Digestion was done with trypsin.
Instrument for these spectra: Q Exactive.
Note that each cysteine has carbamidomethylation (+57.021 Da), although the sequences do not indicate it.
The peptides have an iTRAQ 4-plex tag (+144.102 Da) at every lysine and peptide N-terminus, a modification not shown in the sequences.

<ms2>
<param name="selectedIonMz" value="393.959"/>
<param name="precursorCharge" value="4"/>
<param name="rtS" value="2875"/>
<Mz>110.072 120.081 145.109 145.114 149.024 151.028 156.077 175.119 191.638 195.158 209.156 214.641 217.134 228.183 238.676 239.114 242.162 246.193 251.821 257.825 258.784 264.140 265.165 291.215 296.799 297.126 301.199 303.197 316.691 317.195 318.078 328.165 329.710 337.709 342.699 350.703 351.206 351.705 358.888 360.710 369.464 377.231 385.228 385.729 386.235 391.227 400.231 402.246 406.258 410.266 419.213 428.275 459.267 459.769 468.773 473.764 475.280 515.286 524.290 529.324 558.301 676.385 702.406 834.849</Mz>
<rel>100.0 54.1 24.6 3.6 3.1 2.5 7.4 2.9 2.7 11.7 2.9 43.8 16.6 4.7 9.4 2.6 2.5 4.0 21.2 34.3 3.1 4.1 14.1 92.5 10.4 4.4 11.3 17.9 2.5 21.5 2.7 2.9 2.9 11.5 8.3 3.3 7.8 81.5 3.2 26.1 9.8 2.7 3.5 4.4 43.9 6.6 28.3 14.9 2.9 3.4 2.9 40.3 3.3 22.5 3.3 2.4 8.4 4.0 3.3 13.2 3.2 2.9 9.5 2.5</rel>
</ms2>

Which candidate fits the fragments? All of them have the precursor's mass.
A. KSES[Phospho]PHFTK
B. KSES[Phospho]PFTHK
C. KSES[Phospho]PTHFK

B (KSES[Phospho]PFTHK). How many b and y ions match? 4 for A, 8 for B and 4 for C.

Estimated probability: 95%
Fragment annotation: immonium H (110.072), y1 (291.215), b4-H3PO4²⁺ (351.705), immonium F (120.081), y2²⁺ (214.641), y2 (428.275), b5-H3PO4²⁺ (400.231), whole tag (145.109), b3²⁺ (317.195), y3²⁺ (265.165), y3 (529.324), parent-H3PO4⁴⁺ (369.464), b4-H3PO4 (702.406), y2-H2O (410.266), b7-H3PO4²⁺ (524.290), b1²⁺ (209.156), y4 (676.385), internal TH (239.114), b6-H3PO4²⁺ (473.764)